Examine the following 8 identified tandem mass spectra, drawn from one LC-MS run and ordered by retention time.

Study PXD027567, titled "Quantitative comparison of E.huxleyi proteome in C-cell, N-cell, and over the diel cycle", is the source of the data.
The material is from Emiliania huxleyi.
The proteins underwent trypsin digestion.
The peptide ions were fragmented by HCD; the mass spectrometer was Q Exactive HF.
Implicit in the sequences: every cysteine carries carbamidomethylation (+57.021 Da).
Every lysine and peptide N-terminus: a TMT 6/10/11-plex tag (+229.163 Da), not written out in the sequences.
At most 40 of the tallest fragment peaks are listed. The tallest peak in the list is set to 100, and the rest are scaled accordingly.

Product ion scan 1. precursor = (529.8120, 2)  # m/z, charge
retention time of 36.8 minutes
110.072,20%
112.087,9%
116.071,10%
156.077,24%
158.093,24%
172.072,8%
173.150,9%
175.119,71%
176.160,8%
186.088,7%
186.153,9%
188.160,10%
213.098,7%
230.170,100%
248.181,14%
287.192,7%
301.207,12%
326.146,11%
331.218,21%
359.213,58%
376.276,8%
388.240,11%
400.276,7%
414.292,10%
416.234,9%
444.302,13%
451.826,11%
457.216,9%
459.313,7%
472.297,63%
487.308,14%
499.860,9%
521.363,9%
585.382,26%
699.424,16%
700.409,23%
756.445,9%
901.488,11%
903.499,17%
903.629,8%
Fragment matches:
y1+ +R	175.119
y6+	700.409
b1+ +E	359.213
b2+ +L	472.297
b3+ +L	585.382
b4+ +N	699.424
b5+ +G	756.445
y1-NH3+	158.093
y4-NH3+	457.216
a1+	331.218
a2+	444.302
int. NG	172.072
int. GQ	186.088
imm R-NH3	112.087
whole tag	230.170
ID: ELLNGQR (high, 99%)

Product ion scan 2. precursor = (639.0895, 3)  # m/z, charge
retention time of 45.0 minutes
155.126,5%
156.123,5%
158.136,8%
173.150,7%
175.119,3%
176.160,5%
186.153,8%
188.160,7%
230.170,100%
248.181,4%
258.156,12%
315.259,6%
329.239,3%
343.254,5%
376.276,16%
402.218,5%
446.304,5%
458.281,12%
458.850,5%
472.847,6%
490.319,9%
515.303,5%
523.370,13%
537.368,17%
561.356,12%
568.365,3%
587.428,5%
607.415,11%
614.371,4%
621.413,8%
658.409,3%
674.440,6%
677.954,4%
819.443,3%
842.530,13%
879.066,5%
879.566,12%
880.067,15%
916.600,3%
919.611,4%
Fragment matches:
y1+ +K	376.276
y2+ +N	490.319
y3+ +A	561.356
y4+ +L	674.440
y6+ +PA	842.530
b1+ +K	587.428
b2++ +K	472.847
b3++ +E	537.368
b5++ +PA	621.413
b6++ +L	677.954
whole tag	230.170
ID: KKEPALANK (high, 99%)

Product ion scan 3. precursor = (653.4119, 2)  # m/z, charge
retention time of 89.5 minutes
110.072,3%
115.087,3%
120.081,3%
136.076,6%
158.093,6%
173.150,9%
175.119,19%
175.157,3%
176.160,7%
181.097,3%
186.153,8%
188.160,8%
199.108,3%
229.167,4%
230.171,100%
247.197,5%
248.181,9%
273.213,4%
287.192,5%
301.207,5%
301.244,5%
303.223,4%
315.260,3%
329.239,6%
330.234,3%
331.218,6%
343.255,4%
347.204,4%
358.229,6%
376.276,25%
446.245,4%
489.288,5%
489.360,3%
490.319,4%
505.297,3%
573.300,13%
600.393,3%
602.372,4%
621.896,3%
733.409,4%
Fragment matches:
y1+ +K	376.276
y2+ +N	490.319
b1+ +T	331.218
b3+ +GT	489.288
b4+ +L	602.372
a1+	303.223
whole tag	230.171
ID: TGTLTLNK (fairly high, 90%)

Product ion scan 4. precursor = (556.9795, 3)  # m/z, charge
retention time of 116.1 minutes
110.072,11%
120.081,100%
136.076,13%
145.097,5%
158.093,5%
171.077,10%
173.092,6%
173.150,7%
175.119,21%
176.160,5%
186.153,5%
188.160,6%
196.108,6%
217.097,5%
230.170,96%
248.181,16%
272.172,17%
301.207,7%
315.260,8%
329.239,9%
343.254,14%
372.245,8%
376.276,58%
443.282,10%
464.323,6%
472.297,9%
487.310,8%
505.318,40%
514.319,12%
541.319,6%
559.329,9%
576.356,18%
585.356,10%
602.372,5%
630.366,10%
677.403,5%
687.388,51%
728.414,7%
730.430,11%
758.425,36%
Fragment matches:
y1+ +K	376.276
y2+ +E	505.318
y3+ +A	576.356
y4+ +T	677.403
b1+ +L	343.254
b2+ +E	472.297
b3+ +S	559.329
b4+ +A	630.366
b5+ +G	687.388
b6+ +A	758.425
y2-H2O+	487.310
b3-H2O+	541.319
a1+	315.260
a4+	602.372
a6+	730.430
int. TA-CO	145.097
int. TA	173.092
imm F	120.081
whole tag	230.170
ID: LESAGAFSTAEK (high, 99%)

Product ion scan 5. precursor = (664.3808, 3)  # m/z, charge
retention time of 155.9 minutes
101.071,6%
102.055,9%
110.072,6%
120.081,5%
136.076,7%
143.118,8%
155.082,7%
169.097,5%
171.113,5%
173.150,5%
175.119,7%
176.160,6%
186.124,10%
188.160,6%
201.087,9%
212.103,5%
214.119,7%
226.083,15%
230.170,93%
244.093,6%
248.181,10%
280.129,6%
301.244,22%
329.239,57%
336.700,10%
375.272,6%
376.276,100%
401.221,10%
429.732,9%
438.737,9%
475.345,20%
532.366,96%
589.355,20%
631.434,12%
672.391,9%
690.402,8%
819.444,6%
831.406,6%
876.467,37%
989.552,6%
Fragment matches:
y1+ +K	376.276
y2+ +V	475.345
y3+ +G	532.366
y4+ +V	631.434
b1+ +V	329.239
b3+ +PY	589.355
b4+ +T	690.402
b5+ +E	819.444
b6+ +G	876.467
b7+ +L	989.552
b4-H2O+	672.391
a1+	301.244
int. GL-CO	143.118
int. GL	171.113
int. NV-CO	186.124
int. AE	201.087
int. NV	214.119
int. EN-H2O	226.083
int. EN	244.093
imm E	102.055
imm Y	136.076
whole tag	230.170
ID: VPYTEGLGAENVGVK (high, 99%)

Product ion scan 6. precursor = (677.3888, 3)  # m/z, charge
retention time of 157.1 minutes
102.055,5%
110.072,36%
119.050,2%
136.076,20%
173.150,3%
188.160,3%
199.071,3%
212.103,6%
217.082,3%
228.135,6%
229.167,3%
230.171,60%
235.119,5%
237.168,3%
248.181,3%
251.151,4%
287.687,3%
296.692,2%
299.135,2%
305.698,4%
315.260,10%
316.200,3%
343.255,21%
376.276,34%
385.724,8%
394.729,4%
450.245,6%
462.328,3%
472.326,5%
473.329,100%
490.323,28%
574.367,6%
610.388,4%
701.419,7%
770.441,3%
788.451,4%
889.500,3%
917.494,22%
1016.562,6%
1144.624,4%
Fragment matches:
y1+ +K	376.276
y2+ +P	473.329
y2++	237.168
y3+ +H	610.388
y3++	305.698
b1+ +I	343.255
b2+ +F	490.323
b4+ +PN	701.419
b5+ +S	788.451
b6+ +E	917.494
b7+ +V	1016.562
b8+ +Q	1144.624
b5-H2O+	770.441
a1+	315.260
a2+	462.328
a6+	889.500
int. SE-H2O	199.071
int. PN	212.103
int. SE	217.082
int. VQ	228.135
int. HP	235.119
int. LH	251.151
int. PNS	299.135
imm E	102.055
imm H	110.072
imm Y	136.076
whole tag	230.171
ID: IFPNSEVQYLHPK (high, 99%)

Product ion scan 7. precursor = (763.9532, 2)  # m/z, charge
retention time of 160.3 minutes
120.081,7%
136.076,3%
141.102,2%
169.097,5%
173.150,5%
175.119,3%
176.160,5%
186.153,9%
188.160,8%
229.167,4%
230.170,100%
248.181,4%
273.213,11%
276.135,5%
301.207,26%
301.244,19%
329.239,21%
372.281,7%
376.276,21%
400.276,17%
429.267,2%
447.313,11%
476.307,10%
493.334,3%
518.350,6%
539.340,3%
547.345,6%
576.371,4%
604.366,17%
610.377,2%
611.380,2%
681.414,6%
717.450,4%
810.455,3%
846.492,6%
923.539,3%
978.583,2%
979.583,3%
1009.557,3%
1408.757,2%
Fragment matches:
y1+ +K	376.276
y2+ +A	447.313
y3+ +A	518.350
y4+ +Y	681.414
y5+ +E	810.455
y6+ +I	923.539
b1+ +V	329.239
b2+ +F	476.307
b3+ +Q	604.366
b4+ +I	717.450
b5+ +E	846.492
b6+ +Y	1009.557
a1+	301.244
a3+	576.371
imm F	120.081
imm Y	136.076
whole tag	230.170
ID: VFQIEYAAK (high, 99%)

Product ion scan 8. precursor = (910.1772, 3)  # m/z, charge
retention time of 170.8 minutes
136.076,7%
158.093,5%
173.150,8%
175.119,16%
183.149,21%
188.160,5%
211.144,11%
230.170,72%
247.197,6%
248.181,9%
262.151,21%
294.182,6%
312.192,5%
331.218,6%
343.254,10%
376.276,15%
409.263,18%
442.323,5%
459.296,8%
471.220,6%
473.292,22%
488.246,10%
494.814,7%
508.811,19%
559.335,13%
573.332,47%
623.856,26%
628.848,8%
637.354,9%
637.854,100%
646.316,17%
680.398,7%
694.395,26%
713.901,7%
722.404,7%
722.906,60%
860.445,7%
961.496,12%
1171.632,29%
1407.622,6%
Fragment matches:
y1+ +R	175.119
y2+ +S	262.151
y4+ +PE	488.246
y6+ +GT	646.316
y8+ +TL	860.445
y9+ +T	961.496
y11+ +PL	1171.632
b1+ +T	331.218
b3++ +KE	409.263
b4++ +Q	473.292
b5++ +A	508.811
b6++ +E	573.332
b7++ +E	637.854
b8++ +L	694.395
b9++ +G	722.906
y1-NH3+	158.093
y4-NH3+	471.220
b7-H2O++	628.848
b9-H2O++	713.901
int. IP-CO	183.149
int. IP	211.144
int. PLT-H2O	294.182
int. PLT	312.192
whole tag	230.170
ID: TKEQAEELGIPLTTLGTPESR (high, 99%)